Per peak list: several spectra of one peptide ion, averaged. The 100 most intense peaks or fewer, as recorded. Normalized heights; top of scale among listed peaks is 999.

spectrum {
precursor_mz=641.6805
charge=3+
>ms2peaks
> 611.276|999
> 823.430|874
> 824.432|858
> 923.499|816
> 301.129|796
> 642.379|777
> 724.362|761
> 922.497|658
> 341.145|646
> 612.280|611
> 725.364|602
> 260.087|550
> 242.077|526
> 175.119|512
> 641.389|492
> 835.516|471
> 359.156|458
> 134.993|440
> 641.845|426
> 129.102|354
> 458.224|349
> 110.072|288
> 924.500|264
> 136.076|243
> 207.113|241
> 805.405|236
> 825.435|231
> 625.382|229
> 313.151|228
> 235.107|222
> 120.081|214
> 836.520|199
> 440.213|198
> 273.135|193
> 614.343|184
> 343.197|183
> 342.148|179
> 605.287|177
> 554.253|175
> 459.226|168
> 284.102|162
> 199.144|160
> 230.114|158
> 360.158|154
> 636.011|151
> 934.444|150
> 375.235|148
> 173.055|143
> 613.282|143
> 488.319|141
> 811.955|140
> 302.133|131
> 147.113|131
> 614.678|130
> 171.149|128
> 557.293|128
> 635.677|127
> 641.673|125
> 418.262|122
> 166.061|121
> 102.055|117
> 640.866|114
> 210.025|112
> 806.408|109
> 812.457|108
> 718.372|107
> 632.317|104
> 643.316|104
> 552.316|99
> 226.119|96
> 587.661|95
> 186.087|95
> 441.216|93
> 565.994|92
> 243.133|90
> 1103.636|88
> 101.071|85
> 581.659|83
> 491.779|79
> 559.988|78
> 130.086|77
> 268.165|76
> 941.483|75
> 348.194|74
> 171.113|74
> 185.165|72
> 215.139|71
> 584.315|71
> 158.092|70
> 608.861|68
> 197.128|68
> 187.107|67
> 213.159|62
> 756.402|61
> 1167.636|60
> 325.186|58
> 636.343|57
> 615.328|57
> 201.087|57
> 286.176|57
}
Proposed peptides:
#1 YHTQLLGQM(ox)PLHISLR | very strong, 99%
Calculated mass: 1922.0196 Da; Backbone bonds with an ion: 9 of 15; Species: Escherichia coli
Explained peaks:
imm Q 101.071
imm H 110.072
imm Y 136.076
y1-NH3 158.092
y1 175.119
a2 273.135
b2 301.129
b2 iso1 302.133
internal TQL-H2O 325.186
internal TQL 343.197
y3 375.235
y7++ 418.262
y4 488.319
y8++ 491.779
y10-CH4SO++ 552.316
y10++ 584.315
a5 615.328
y5 625.382
precursor-H2O+++ 635.677
precursor-H2O+++ iso1 636.011
precursor-H2O+++ iso2 636.343
precursor+++ 641.673
b5 643.316
b12++ 718.372
b6 756.402
y14++ 811.955
y14++ iso1 812.457
y7 835.516
y7 iso1 836.520
b8 941.483
y10-CH4SO 1103.636
y10 1167.636

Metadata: The sample was prepared from Escherichia coli. Fragmentation = HCD.